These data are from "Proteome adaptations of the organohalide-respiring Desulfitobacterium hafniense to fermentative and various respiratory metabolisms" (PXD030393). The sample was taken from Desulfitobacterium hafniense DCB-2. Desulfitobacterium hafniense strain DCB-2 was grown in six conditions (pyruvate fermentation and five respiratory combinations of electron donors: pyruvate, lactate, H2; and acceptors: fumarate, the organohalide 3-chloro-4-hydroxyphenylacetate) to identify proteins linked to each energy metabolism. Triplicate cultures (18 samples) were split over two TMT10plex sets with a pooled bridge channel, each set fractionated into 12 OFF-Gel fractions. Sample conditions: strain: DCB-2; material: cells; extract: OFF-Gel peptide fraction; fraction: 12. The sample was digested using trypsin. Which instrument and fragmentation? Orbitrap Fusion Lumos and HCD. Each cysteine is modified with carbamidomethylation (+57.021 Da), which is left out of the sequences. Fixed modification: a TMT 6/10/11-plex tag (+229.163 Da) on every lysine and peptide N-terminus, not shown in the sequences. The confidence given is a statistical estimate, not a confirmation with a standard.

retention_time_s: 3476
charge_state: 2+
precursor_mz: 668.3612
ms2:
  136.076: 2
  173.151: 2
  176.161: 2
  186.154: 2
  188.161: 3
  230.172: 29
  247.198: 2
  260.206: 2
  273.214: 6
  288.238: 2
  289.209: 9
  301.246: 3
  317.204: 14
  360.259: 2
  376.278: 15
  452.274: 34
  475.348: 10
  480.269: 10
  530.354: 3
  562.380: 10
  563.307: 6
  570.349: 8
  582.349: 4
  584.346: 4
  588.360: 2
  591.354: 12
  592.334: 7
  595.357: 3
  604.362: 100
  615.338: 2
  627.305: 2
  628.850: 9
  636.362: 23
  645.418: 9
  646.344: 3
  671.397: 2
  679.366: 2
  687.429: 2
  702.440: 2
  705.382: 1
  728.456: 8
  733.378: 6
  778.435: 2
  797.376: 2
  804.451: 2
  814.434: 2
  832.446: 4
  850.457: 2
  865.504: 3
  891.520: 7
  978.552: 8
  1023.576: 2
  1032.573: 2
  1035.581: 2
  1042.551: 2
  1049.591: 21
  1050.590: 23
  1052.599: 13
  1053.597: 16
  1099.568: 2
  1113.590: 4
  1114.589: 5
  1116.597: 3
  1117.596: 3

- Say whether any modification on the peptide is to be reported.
  Yes, it bears oxidation on M3 and oxidation on M4.

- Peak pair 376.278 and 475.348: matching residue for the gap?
  It works out to 99.070, which fits valine (V) (residue mass 99.068).

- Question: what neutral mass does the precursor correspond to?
  M = (m/z − 1.00728) × 2 = 1334.708 Da.

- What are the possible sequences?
  SYM[Oxidation]M[Oxidation]SVK
Reliability: high, 99%
Competing matches: none found

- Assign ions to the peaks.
  136.076 imm. Y, 230.172 cleaved tag, 289.209 a1, 317.204 b1, 376.278 y1, 452.274 a2, 475.348 y2, 480.269 b2, 562.380 y3, 563.307 b3-CH4SO, 627.305 b3, 636.362 p-CH4SO++, 645.418 y4-CH4SO, 797.376 b5-CH4SO

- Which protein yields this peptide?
  Nucleotide-binding protein Dhaf_4722 (Dhaf_4722, B8FYW5), residues 277 to 283.

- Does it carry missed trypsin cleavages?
  No.